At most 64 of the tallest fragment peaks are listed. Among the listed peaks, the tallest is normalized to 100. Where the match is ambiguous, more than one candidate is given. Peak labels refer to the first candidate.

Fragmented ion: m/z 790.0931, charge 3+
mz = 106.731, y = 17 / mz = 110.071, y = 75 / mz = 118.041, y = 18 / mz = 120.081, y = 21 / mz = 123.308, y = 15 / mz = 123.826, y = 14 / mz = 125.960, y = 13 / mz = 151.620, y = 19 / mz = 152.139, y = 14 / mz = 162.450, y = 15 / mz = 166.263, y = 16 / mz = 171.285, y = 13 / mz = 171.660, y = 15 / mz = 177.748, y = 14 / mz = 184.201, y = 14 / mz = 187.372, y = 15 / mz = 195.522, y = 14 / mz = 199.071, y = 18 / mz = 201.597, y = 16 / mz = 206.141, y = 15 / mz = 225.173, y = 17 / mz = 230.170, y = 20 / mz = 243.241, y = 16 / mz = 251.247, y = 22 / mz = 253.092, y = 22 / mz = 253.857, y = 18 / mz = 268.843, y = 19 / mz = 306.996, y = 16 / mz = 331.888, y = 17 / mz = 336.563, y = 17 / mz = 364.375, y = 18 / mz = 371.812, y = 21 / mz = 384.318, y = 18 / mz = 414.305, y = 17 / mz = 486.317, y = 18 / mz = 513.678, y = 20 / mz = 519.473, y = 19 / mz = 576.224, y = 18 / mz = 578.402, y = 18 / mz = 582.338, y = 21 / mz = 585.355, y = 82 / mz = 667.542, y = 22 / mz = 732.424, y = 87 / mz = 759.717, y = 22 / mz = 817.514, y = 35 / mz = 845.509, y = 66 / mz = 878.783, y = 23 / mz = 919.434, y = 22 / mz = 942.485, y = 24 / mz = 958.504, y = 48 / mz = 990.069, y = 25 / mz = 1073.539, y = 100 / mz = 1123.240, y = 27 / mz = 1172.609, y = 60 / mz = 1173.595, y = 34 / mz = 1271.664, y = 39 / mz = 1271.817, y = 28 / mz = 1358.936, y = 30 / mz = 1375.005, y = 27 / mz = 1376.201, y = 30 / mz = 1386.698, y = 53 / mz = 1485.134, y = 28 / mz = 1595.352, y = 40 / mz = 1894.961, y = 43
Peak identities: 110.071 is immonium H | 120.081 is immonium F | 230.170 is tag ion | 582.338 is y6-H2O | 585.355 is b3 | 732.424 is b4 | 817.514 is a5 | 845.509 is b5 | 958.504 is y9 | 1073.539 is y10 | 1172.609 is y11 | 1271.664 is y12 | 1386.698 is y13
Potential peptides:
- [TMT6plex]-QINFIHDVVDMLNIGPGTR, very likely, 90%
Calculated monoisotopic mass: 2367.2572 Da
Explained intensity: 41%
Backbone bonds with an ion: 8 of 18
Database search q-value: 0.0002
Measured neutral mass: 2367.257 Da

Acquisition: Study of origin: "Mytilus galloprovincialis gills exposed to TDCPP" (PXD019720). The sample is from Mytilus galloprovincialis. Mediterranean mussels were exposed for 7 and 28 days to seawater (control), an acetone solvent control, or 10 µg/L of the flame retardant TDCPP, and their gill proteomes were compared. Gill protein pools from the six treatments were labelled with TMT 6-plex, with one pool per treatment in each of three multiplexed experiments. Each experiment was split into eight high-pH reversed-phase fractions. Sample details: run type: fraction series; material: gills; mixed conditions: control, solvent control (acetone) and TDCPP 10 µg/L at 7 and 28 days; extract: high pH reversed-phase peptide fraction; fraction: fraction 7. The protein sample was treated with trypsin for digestion. The instrument in this experiment was LTQ Orbitrap Elite.